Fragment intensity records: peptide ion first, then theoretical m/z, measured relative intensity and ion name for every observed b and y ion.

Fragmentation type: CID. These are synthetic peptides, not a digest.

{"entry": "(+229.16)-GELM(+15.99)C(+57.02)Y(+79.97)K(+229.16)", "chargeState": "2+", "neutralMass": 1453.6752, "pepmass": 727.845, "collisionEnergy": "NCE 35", "mass": [416.234, 529.318, 1039.456, 926.371, 619.305, 676.354, 376.276, 779.336, 1079.414, 287.192, 836.384, 1168.498], "rel_int": [1000, 870, 550, 480, 360, 350, 280, 260, 160, 130, 110, 70], "ion": ["b2", "b3", "y5", "y4", "y2", "b4", "y1", "y3", "b6", "b1", "b5", "y6"]}

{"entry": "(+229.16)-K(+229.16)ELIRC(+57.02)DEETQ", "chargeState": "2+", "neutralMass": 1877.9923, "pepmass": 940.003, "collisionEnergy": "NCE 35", "mass": [687.402, 816.445, 866.969, 751.924, 716.471, 587.428, 1163.536, 829.555, 549.874, 1292.579, 942.639, 1050.452, 1098.740, 1373.797, 1631.883, 621.236, 629.889, 781.267, 1732.930], "rel_int": [1000, 530, 380, 180, 130, 100, 100, 90, 80, 70, 40, 30, 30, 30, 30, 20, 20, 20, 10], "ion": ["b7^2", "b9^2", "b10^2", "b8^2", "b2", "b1", "y9", "b3", "b5^2", "y10", "b4", "y8", "b5", "b7", "b9", "y5", "b6^2", "y6", "b10"]}

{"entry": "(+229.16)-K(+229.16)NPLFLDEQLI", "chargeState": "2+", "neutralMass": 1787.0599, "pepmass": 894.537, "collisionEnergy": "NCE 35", "mass": [772.448, 643.897, 828.990, 708.419, 529.842, 586.384, 701.471, 587.428, 911.608, 877.467, 1058.676, 1171.760, 1286.787, 798.524, 1087.603, 1415.830, 730.398, 373.245, 990.551], "rel_int": [1000, 650, 580, 230, 80, 80, 80, 70, 60, 50, 50, 50, 50, 30, 30, 30, 20, 10, 10], "ion": ["b9^2", "b7^2", "b10^2", "b8^2", "b5^2", "b6^2", "b2", "b1", "b4", "y7", "b5", "b6", "b7", "b3", "y9", "b8", "y6", "y3", "y8"]}

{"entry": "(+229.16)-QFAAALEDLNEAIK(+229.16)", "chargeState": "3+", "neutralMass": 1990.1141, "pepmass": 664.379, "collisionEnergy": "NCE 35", "mass": [376.276, 489.360, 560.397, 647.371, 803.482, 916.567, 689.440, 718.409, 1188.646, 743.919, 831.493, 1075.562, 637.364, 580.822, 960.535, 505.297, 576.334, 672.882, 245.184, 358.229, 708.401, 345.223, 402.245, 458.787, 516.300, 817.454, 1031.593], "rel_int": [1000, 439, 275, 154, 99, 99, 88, 88, 88, 77, 77, 77, 66, 55, 55, 44, 44, 33, 22, 22, 22, 11, 11, 11, 11, 11, 11], "ion": ["y1", "y2", "y3", "b4", "y5", "y6", "y4", "b5", "b9", "y12^2", "b6", "b8", "y9^2", "y8^2", "b7", "b2", "b3", "y10^2", "y2^2", "b1", "y11^2", "y4^2", "y5^2", "y6^2", "y7^2", "y13^2", "y7"]}

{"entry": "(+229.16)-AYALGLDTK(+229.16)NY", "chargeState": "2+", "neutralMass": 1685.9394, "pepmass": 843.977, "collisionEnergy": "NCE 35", "mass": [754.430, 933.524, 753.440, 1039.562, 535.308, 648.392, 696.419, 464.271, 705.413, 1152.646, 869.457, 1223.683, 301.207, 818.497, 1386.747, 982.541, 653.382, 1034.572, 612.345], "rel_int": [1000, 630, 580, 510, 430, 340, 320, 260, 220, 220, 190, 190, 150, 140, 120, 110, 90, 50, 30], "ion": ["y4", "b7", "b10^2", "y7", "b3", "b4", "b9^2", "b2", "b5", "y8", "y5", "y9", "b1", "b6", "y10", "y6", "y3", "b8", "y9^2"]}

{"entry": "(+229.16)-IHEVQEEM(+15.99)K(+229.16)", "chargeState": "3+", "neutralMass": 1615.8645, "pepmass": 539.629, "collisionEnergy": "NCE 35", "mass": [418.745, 483.266, 708.424, 523.311, 652.354, 376.276, 781.396, 354.716, 609.356, 621.305, 547.788, 836.483, 455.231, 480.313, 305.182, 504.765, 909.455, 326.681, 965.525, 240.660, 262.159, 343.254, 391.202, 569.287, 1094.568, 637.816], "rel_int": [1000, 928, 855, 546, 464, 443, 443, 340, 320, 299, 278, 247, 217, 196, 175, 113, 93, 62, 62, 52, 52, 41, 31, 21, 21, 10], "ion": ["b5^2", "b6^2", "b4", "y2", "y3", "y1", "y4", "b4^2", "b3", "b8^2", "b7^2", "b5", "y5^2", "b2", "b3^2", "y6^2", "y5", "y3^2", "b6", "b2^2", "y2^2", "b1", "y4^2", "y7^2", "b7", "y8^2"]}

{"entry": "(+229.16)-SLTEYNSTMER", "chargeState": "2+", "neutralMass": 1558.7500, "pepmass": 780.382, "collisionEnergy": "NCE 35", "mass": [660.377, 900.388, 1130.478, 1385.646, 823.440, 1243.562, 937.483, 1029.431, 430.286, 317.202, 531.334, 1024.515, 737.325, 1125.562, 536.250, 623.282, 1256.603, 435.202, 304.162], "rel_int": [1000, 840, 590, 500, 410, 410, 400, 330, 320, 310, 310, 250, 200, 200, 170, 160, 150, 50, 20], "ion": ["b4", "y7", "y9", "b10", "b5", "y10", "b6", "y8", "b2", "b1", "b3", "b7", "y6", "b8", "y4", "y5", "b9", "y3", "y2"]}

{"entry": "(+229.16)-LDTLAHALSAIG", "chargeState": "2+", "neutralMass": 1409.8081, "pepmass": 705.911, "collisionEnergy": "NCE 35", "mass": [668.373, 532.819, 611.853, 476.277, 576.335, 440.758, 743.450, 880.509, 458.281, 672.413, 951.546, 426.751, 477.274, 852.494, 953.541], "rel_int": [1000, 897, 897, 564, 282, 179, 128, 103, 51, 51, 51, 26, 26, 26, 26], "ion": ["y7", "b8^2", "b10^2", "b7^2", "b9^2", "b6^2", "b5", "b6", "b2", "b4", "b7", "y9^2", "y10^2", "y9", "y10"]}

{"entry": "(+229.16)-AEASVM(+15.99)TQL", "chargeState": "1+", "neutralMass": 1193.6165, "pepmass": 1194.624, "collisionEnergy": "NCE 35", "mass": [1063.529, 687.387, 834.423, 588.319, 935.471, 501.287, 430.250, 894.424, 765.381, 508.244], "rel_int": [1000, 880, 480, 460, 410, 250, 220, 30, 20, 10], "ion": ["b8", "b5", "b6", "b4", "b7", "b3", "b2", "y8", "y7", "y4"]}

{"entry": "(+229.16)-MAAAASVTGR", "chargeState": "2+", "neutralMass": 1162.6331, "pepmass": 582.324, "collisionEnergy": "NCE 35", "mass": [803.437, 732.400, 361.211, 432.257, 503.285, 645.359, 661.363, 333.188, 831.460, 932.507, 519.289, 590.326, 989.529, 175.119, 232.140, 402.222], "rel_int": [1000, 950, 440, 430, 370, 360, 350, 250, 180, 170, 130, 130, 110, 50, 20, 10], "ion": ["y9", "y8", "b1", "y4", "b3", "b5", "y7", "y3", "b7", "b8", "y5", "y6", "b9", "y1", "y2", "y9^2"]}

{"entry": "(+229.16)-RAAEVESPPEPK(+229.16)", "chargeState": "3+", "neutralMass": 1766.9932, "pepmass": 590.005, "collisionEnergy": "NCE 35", "mass": [398.742, 473.328, 648.343, 699.424, 486.769, 443.253, 583.822, 535.296, 972.531, 696.870, 376.276, 796.477, 885.499, 329.198, 350.216, 883.509, 442.258, 602.371, 237.168, 378.732, 506.779, 556.313, 657.388, 756.457, 528.346, 1111.620], "rel_int": [1000, 610, 470, 390, 370, 280, 260, 250, 250, 160, 140, 140, 120, 80, 70, 50, 40, 40, 30, 30, 20, 20, 20, 20, 10, 10], "ion": ["y5^2", "y2", "b10^2", "y4", "b7^2", "b6^2", "b9^2", "b8^2", "b7", "b11^2", "y1", "y5", "b6", "b4^2", "y4^2", "y6", "y6^2", "y3", "y2^2", "b5^2", "y7^2", "y8^2", "b4", "b5", "b3", "y8"]}

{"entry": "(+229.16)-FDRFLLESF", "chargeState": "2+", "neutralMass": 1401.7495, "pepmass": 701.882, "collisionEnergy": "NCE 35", "mass": [619.343, 575.827, 492.266, 511.305, 513.766, 911.499, 377.239, 454.763, 648.367, 908.519, 1021.603, 1026.526, 1150.646, 253.118, 398.221], "rel_int": [1000, 140, 70, 60, 60, 60, 50, 30, 30, 20, 20, 20, 20, 10, 10], "ion": ["b8^2", "b7^2", "b2", "b6^2", "y8^2", "y7", "b1", "b5^2", "b3", "b5", "b6", "y8", "b7", "y2", "b4^2"]}

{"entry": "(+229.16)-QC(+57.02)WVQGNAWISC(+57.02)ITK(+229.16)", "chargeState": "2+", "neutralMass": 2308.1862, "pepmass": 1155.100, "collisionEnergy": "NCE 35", "mass": [837.470, 1102.530, 1378.735, 931.466, 803.407, 950.554, 1472.731, 1506.794, 704.339, 1136.634, 1173.567, 1359.647, 1207.671, 1605.862, 750.438, 518.259, 477.323, 988.487, 376.276, 590.407, 1951.972, 1791.941, 1321.714, 1559.763, 1933.925, 358.229, 1832.877, 1719.793, 976.490, 661.360, 896.474], "rel_int": [1000, 760, 650, 630, 610, 570, 550, 550, 490, 490, 470, 410, 360, 260, 240, 230, 210, 180, 170, 160, 160, 140, 130, 120, 120, 110, 100, 50, 20, 10, 10], "ion": ["y5", "b7", "y10", "b5", "b4", "y6", "b10", "y11", "b3", "y7", "b8", "b9", "y8", "y12", "y4", "b2", "y2", "b6", "y1", "y3", "y14", "y13", "y9", "b11", "b14", "b1", "b13", "b12", "y14^2", "y9^2", "y13^2"]}